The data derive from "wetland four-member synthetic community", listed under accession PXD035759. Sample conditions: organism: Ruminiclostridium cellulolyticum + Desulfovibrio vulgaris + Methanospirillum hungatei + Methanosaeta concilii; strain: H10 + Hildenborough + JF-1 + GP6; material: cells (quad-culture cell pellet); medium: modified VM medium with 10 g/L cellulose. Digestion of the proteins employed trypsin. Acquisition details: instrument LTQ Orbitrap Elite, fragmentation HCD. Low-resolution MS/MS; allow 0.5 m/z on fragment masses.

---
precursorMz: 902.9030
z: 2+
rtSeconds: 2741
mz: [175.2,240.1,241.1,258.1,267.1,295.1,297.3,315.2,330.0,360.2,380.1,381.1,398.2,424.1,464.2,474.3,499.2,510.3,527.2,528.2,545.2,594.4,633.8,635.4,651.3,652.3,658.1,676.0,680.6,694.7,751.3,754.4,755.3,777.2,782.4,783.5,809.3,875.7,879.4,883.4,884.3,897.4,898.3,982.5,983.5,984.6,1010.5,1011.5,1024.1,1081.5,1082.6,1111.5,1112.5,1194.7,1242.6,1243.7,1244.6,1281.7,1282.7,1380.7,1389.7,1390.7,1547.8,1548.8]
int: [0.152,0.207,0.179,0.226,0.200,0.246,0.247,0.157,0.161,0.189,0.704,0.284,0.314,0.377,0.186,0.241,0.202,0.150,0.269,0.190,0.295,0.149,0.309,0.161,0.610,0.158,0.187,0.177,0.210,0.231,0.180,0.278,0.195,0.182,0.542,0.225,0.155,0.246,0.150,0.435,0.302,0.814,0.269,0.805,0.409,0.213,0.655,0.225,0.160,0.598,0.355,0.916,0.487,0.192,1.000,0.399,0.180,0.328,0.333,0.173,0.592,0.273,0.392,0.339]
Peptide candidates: {"EQGTFMTIDMGGTNFR": "99%"}
Mods: none
Share of listed intensity explained: 49%
Bonds covered: 11 of 15
From protein: Hexokinase (Ccel_3221, B8I0V5)
Peaks accounted for: 175.2: y(1); 240.1: b(2)-H2O; 258.1: b(2); 297.3: b(3)-H2O; 315.2: b(3); 398.2: b(4)-H2O; 545.2: b(5)-H2O; 594.4: y(5); 651.3: y(6); 652.3: y(6) isotope; 777.2: b(7)-H2O; 782.4: y(7); 783.5: y(7) isotope; 879.4: y(8)-H2O; 897.4: y(8); 898.3: y(8) isotope; 1010.5: y(9); 1011.5: y(9) isotope; 1111.5: y(10); 1112.5: y(10) isotope; 1242.6: y(11); 1243.7: y(11) isotope; 1389.7: y(12); 1390.7: y(12) isotope; 1547.8: y(14); 1548.8: y(14) isotope